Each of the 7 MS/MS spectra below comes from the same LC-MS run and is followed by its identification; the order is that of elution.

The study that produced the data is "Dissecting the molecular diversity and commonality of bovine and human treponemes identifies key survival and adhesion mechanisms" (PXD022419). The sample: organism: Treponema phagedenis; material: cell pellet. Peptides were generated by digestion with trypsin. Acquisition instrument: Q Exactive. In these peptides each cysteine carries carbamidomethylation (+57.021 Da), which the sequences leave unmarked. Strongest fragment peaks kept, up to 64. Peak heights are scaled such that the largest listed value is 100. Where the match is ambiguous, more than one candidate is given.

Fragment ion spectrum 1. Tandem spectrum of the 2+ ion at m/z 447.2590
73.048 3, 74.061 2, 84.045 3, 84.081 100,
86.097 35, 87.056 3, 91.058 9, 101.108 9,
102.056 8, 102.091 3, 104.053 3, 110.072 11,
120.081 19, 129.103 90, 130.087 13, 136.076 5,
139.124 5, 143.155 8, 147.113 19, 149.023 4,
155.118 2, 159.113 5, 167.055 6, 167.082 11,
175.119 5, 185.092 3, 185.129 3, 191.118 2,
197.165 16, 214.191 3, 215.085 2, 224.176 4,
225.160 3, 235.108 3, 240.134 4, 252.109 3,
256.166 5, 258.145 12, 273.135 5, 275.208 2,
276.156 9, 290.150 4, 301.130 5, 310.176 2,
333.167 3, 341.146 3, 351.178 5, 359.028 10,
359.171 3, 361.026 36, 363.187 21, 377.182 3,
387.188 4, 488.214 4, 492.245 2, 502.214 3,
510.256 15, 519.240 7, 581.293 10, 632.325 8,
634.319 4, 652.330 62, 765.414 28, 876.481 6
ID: KIAAFSEK
Estimated confidence: 0.99
Fragment matches:
  84.05 E-H2O immonium
  84.08 K-NH3 immonium
  86.10 L/I immonium
  101.11 a(1)
  102.06 E immonium
  120.08 F immonium
  129.10 y(1)-H2O
  130.09 y(1)-NH3
  147.11 y(1)
  214.19 a(2)
  224.18 b(2)-H2O
  225.16 b(2)-NH3
  256.17 IAA internal
  258.15 y(2)-H2O
  276.16 y(2)
  290.15 AAF internal
  363.19 y(3)
  377.18 AAFS internal
  492.25 y(4)-H2O
  510.26 y(4)
  581.29 y(5)
  634.32 y(6)-H2O
  652.33 y(6)
  765.41 y(7)

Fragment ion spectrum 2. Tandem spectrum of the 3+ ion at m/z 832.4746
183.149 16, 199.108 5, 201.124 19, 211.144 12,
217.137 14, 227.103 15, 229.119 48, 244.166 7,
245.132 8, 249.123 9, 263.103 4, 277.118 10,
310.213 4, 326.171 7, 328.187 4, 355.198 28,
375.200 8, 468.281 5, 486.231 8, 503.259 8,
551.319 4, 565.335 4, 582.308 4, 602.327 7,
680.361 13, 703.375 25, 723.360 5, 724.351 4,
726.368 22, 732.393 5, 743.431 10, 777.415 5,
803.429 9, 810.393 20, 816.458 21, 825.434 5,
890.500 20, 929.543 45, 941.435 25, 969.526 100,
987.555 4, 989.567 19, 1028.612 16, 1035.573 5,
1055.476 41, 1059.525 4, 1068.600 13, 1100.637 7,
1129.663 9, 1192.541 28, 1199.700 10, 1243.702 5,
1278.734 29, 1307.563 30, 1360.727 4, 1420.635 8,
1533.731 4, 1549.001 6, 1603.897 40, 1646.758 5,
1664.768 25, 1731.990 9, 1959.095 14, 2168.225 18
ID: VEVPLPEKPVEPIVPEIKEEPK
Estimated confidence: 0.90
Fragment matches:
  201.12 a(2)
  229.12 b(2)
  244.17 y(2)
  310.21 VPL internal
  326.17 EVP internal
  328.19 b(3)
  355.20 y(3)-H2O
  468.28 LPEK internal
  551.32 PEKPV internal
  565.34 PLPEK internal
  680.36 PEKPVE internal
  726.37 PEIKEE internal
  743.43 y(6)
  969.53 y(8)
  989.57 b(9)
  1068.60 y(9)
  1278.73 y(11)
  1603.90 y(14)
  1731.99 y(15)
  2168.23 y(19)
Looks chimeric with: M[+15.9949]VINHNMSAMFAQR [z=2] - y(6) 723.36, y(7) 810.39, y(8) 941.44, y(9) 1055.48, y(10) 1192.54

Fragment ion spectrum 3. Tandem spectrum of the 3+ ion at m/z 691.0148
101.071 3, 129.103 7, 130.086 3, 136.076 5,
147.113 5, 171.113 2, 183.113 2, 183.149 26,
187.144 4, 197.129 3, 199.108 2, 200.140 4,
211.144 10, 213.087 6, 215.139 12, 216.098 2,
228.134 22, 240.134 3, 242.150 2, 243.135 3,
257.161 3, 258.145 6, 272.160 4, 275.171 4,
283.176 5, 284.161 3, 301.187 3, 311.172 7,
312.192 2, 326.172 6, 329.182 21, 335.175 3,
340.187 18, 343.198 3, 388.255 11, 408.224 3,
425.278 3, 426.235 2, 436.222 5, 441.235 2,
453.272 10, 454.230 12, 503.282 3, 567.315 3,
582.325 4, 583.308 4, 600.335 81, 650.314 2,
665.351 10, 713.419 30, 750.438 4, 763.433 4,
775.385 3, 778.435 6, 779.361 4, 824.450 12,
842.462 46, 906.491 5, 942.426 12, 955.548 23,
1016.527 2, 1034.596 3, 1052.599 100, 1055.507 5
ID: LDKESTTIQIYEDVTGMK
Estimated confidence: 0.90
Fragment matches:
  101.07 Q immonium
  129.10 y(1)-H2O
  130.09 y(1)-NH3
  136.08 Y immonium
  147.11 y(1)
  335.18 y(3)
  340.19 b(3)-NH3
  436.22 y(4)
  650.31 y(6)
  775.39 b(7)
  779.36 y(7)
  942.43 y(8)
  1016.53 b(9)
  1055.51 y(9)
Looks chimeric with: GGLTPIELPDLQK [z=2] - b(3) 228.13, y(2) 275.17, b(4) 329.18, y(3) 388.26, b(5) 426.24, y(4) 503.28, y(5) 600.34, y(6) 713.42, y(7) 842.46, y(8) 955.55, y(9) 1052.60

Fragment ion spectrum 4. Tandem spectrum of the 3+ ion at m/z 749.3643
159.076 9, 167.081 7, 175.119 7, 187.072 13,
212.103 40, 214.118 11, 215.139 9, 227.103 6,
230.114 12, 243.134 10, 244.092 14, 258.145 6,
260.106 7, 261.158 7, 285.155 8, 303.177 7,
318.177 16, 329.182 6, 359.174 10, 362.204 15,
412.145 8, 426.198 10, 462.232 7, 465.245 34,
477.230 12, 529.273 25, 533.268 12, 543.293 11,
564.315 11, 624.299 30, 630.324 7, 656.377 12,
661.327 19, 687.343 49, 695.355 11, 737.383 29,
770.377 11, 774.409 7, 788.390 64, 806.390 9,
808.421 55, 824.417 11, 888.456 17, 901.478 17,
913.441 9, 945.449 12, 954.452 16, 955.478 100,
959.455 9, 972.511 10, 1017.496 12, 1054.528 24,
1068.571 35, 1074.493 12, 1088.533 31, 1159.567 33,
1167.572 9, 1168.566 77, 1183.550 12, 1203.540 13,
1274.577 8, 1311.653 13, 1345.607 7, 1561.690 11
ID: APFNLLCEEEAAITGTPEQR
Estimated confidence: 0.99
Fragment matches:
  175.12 y(1)
  303.18 y(2)
  359.17 PFN internal
  529.27 y(4)
  543.29 b(5)
  630.32 y(5)
  656.38 b(6)
  687.34 y(6)
  770.38 y(7)-H2O
  788.39 y(7)
  901.48 y(8)
  945.45 b(8)
  955.48 y(9)-NH3
  972.51 y(9)
  1074.49 b(9)
  1203.54 b(10)
  1274.58 b(11)
  1345.61 b(12)
Looks chimeric with: GTAVNVMQMVFGNK [z=2] - b(2) 159.08, b(3) 230.11, y(2) 261.16, y(3) 318.18, b(4) 329.18, y(4) 465.25, y(5) 564.32, y(6) 695.36, y(8) 954.45, y(10) 1167.57

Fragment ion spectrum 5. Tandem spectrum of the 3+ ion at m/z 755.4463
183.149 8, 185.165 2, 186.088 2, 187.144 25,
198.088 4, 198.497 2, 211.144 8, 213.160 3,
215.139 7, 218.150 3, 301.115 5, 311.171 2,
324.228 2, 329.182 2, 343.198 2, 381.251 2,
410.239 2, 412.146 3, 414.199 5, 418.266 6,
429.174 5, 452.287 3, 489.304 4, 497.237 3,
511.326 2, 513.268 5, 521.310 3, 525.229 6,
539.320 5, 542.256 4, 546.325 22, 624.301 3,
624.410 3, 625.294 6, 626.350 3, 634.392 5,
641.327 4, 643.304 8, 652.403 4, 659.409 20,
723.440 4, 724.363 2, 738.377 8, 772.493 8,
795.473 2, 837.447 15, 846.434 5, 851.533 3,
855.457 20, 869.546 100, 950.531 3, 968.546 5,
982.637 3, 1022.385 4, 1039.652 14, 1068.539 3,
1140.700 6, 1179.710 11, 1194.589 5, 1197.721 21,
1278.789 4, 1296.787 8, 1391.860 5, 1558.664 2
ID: TIQDGQIVIVGTGLPLIGASLAK
Estimated confidence: 0.99
Fragment matches:
  183.15 LP-CO internal
  185.17 IV-CO internal
  186.09 GQ internal
  187.14 a(2)
  211.14 LP internal
  213.16 IV internal
  215.14 b(2)
  218.15 y(2)
  301.12 QDG internal
  324.23 LPL internal
  329.18 GTGL internal
  343.20 b(3)
  381.25 GLPL internal
  414.20 IQDG internal
  418.27 y(4)
  429.17 QDGQ internal
  452.29 PLIGA internal
  489.30 y(5)
  497.24 b(5)-H2O
  511.33 y(11)-H2O 2+
  539.32 PLIGAS internal
  546.33 y(6)
  625.29 b(6)-H2O
  643.30 b(6)
  659.41 y(7)
  738.38 b(7)-H2O
  772.49 y(8)
  837.45 b(8)-H2O
  851.53 y(9)-H2O
  855.46 b(8)
  869.55 y(9)
  950.53 b(9)-H2O
  968.55 b(9)
  982.64 y(10)
  1039.65 y(11)
  1140.70 y(12)
  1179.71 y(13)-H2O
  1197.72 y(13)
  1278.79 y(14)-H2O
  1296.79 y(14)
  1391.86 y(15)-H2O

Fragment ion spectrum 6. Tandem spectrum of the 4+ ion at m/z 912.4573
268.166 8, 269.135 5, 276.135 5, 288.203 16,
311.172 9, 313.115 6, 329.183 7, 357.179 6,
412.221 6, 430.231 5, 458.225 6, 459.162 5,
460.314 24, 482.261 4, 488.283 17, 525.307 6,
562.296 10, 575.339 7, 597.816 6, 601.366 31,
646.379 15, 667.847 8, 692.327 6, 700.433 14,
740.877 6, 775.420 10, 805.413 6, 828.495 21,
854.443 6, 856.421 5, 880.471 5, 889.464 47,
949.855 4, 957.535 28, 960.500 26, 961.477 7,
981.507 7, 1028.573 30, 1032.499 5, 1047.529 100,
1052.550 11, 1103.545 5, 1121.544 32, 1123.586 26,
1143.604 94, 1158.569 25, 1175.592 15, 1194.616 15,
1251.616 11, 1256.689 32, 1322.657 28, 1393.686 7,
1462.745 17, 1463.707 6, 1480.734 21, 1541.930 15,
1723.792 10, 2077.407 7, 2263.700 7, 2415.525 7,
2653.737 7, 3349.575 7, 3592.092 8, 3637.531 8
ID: LTENSFLSSAAFITINTINESAFQSANEADSLIK
Estimated confidence: 0.90
Fragment matches:
  276.14 FQ internal
  311.17 TIN-H2O internal
  329.18 TIN internal
  357.18 INE internal
  430.23 a(4)
  458.23 b(4)
  460.31 y(4)
  575.34 y(5)
  646.38 y(6)
  692.33 b(6)
  740.88 y(14) 2+
  775.42 y(7)
  805.41 b(7)
  889.46 y(8)
  960.50 y(9)
  961.48 b(9)-H2O
  1032.50 b(10)-H2O
  1047.53 y(10)
  1103.55 b(11)-H2O
  1121.54 b(11)
  1158.57 y(11)-NH3
  1175.59 y(11)
  1322.66 y(12)
  1393.69 y(13)
  1463.71 y(14)-NH3
  1480.73 y(14)
  1723.79 y(16)
Looks chimeric with: APVAGSIHFTAAAGTQIDAEQVLAEIR [z=3] - b(3) 268.17, y(2) 288.20, y(4) 488.28, y(5) 601.37, y(6) 700.43, y(7) 828.50, b(9) 880.47, y(8) 957.54, y(9) 1028.57, b(11) 1052.55, b(12) 1123.59, y(10) 1143.60, y(11) 1256.69

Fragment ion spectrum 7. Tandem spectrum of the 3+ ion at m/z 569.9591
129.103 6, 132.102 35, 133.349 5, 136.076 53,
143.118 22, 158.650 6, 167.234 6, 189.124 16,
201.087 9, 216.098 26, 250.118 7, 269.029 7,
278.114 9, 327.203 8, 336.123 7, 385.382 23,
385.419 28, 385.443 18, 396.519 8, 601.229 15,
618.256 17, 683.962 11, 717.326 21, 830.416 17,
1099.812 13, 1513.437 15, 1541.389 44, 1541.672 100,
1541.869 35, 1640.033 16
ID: TNMGDVVLAEVLNYGL
Estimated confidence: 0.90
Fragment matches:
  132.10 y(1)
  136.08 Y immonium
  189.12 y(2)
  216.10 b(2)
  327.20 VLN internal
  601.23 b(6)-NH3
  618.26 b(6)
  717.33 b(7)
  830.42 b(8)